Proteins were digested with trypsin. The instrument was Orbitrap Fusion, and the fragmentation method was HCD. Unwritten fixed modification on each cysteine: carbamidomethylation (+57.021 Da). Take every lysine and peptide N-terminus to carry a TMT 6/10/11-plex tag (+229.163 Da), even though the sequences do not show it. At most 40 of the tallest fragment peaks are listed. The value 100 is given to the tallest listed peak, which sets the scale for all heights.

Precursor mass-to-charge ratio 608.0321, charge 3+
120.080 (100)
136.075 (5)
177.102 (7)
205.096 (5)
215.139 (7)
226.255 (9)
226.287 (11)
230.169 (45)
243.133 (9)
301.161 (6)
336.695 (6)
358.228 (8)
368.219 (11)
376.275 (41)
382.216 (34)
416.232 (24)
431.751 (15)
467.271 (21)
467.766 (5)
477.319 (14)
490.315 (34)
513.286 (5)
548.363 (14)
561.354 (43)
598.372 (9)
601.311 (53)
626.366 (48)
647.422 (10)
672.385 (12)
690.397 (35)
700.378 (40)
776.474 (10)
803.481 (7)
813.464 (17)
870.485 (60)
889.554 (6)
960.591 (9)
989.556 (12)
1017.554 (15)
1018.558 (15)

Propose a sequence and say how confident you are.
ADPLHVALEVATK, 0.99

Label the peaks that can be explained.
230.169: cleaved tag
376.275: y1
382.216: b5 2+
416.232: b2
431.751: b6 2+
467.271: b7 2+
477.319: y2
513.286: b3
548.363: y3
598.372: a4
626.366: b4
647.422: y4
776.474: y5
889.554: y6
960.591: y7